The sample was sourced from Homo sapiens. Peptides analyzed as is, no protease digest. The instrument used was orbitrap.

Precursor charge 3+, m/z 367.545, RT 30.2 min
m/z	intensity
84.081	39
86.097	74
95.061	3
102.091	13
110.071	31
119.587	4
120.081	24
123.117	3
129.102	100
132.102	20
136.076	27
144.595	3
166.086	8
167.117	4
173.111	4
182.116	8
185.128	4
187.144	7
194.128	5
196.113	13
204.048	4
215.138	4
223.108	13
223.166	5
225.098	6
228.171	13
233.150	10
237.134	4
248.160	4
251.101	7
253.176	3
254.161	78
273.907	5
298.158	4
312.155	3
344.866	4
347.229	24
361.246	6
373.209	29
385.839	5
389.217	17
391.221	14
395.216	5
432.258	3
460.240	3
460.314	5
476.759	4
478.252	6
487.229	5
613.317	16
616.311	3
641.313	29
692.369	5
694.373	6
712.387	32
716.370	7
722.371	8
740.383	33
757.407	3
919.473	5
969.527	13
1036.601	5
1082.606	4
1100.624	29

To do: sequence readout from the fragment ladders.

The 3+ precursor at m/z 367.545 corresponds to a neutral mass of 1099.613 Da.

y series, read from the C-terminus, starting from water plus a proton (19.018):
y1 132.102: +113.084 = L/I
y2 233.150: +101.048 = T
y3 361.246: +128.096 = K
y4 460.314: +99.068 = V
Whole peptide (MH+) minus the last y ion: 640.31 = an unassigned stretch

The b-ion series, read from the N-terminus, with a start of 1.007 (one proton):
b2 254.161: +253.154 = a gap, perhaps P + R
b3 391.221: +137.060 = H
b4 478.252: +87.031 = S
b5 641.313: +163.061 = Y
b6 740.383: +99.070 = V
b8 969.527: +229.144 = a gap, perhaps K + T
Step from the last b ion to MH+ less water: 113.08 = L/I

Combined: <gap 253.154>HSYVKTL. These steps give only the mass of each gap. L stands for leucine or isoleucine, which have the same mass.

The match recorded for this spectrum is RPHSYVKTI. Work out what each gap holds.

253.154 Da is RP, whose residues add up to 253.154.
Its calculated mass is 1099.614 Da, and the precursor gives 1099.613.

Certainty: almost certain, 99%
Annotation: y1 at 132.102; y2 at 233.150; y3 at 361.246; y4 at 460.314; b2 at 254.161; b3 at 391.221; b3²⁺ at 196.113; b4 at 478.252; b5 at 641.313; b6 at 740.383; b8 at 969.527; y2-H2O at 215.138; b2-NH3 at 237.134; b3-H2O at 373.209; b4-H2O at 460.240; b5-H2O²⁺ at 312.155; b6-H2O at 722.371; b8-NH3²⁺ at 476.759; a5 at 613.317; a6 at 712.387; precursor at 1100.624; int(SY-CO) at 223.108; int(HS) at 225.098; int(VK) at 228.171; int(SY) at 251.101; int(HSYV) at 487.229; imm K-NH3 at 84.081; imm L/I at 86.097; imm H at 110.071; imm Y at 136.076